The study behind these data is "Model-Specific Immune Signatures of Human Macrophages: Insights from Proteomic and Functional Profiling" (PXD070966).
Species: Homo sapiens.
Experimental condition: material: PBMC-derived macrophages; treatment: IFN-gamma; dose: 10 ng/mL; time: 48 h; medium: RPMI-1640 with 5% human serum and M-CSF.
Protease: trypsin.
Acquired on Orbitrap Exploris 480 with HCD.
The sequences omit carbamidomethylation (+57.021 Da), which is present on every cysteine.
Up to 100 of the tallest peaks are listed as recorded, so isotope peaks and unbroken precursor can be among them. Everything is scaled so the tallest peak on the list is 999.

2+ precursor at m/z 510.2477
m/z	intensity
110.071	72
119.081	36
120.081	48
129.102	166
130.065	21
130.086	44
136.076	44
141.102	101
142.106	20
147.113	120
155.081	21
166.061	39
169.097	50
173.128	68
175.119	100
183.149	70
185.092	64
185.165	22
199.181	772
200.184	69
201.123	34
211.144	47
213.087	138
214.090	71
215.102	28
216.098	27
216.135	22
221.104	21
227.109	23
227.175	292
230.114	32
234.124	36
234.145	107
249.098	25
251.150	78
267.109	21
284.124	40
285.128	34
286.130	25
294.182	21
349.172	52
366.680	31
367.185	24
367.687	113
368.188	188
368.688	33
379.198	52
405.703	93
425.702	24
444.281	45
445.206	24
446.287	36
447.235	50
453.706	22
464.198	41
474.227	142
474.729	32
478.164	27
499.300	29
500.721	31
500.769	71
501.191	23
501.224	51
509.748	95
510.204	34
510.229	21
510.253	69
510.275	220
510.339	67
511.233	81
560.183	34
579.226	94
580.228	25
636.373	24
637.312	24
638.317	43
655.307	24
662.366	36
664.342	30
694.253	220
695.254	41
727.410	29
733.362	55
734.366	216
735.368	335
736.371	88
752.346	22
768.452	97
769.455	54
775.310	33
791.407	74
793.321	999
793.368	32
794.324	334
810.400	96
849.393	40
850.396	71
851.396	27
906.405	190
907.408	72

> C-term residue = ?
K (lysine).

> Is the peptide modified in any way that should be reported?
No reportable modification.

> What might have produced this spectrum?
IIVDDDDSK (confidence 0.99)

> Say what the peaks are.
m/z 129.102: y1-H2O
m/z 130.086: y1-NH3
m/z 147.113: y1
m/z 199.181: a2
m/z 200.184: a2+i
m/z 215.102: internal VD
m/z 216.135: y2-H2O
m/z 227.175: b2
m/z 234.145: y2
m/z 349.172: y3
m/z 453.706: y8(2+)
m/z 464.198: y4
m/z 579.226: y5
m/z 580.228: y5+i
m/z 694.253: y6
m/z 695.254: y6+i
m/z 775.310: y7-H2O
m/z 793.321: y7
m/z 794.324: y7+i
m/z 906.405: y8
m/z 907.408: y8+i

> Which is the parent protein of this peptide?
Maspardin (SPG21, Q9NZD8), residues 22 to 30.

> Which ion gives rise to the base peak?
The peak at m/z 793.321 comes from y7, that is, the last 7 residues (VDDDDSK), charge 1+.

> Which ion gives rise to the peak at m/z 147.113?
The ion at m/z 147.113 is y1, corresponding to the last residue (K), charge 1+.